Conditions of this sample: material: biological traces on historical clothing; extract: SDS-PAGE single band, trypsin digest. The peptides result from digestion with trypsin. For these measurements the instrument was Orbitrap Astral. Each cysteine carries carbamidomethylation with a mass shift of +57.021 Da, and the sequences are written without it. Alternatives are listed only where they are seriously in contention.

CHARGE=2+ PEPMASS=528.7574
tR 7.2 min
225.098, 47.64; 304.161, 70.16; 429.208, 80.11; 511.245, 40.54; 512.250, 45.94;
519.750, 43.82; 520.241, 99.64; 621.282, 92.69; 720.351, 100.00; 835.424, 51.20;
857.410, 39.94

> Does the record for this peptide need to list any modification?
Nope.

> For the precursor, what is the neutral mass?
1055.500 Da, the result of (m/z minus 1.00728) times 2.

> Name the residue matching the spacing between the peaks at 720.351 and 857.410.
Delta = 137.059; match: histidine (H) (residue mass 137.059).

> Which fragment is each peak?
304.161: y2 +ER
621.282: y5 +STE
720.351: y6 +V
857.410: y7 +H
429.208: y7++
519.750: parent-H2O++
520.241: parent-NH3++

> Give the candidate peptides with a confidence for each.
QAHVSTEER [99%]

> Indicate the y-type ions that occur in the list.
y2, y5, y6 and y7.

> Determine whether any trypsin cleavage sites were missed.
Count: 0.

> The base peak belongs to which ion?
Ion y6 is the peak at m/z 720.351: the last 6 residues (VSTEER), charge 1+.

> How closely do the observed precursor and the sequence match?
Theoretical m/z = 528.7571, thus error = +0.6 ppm.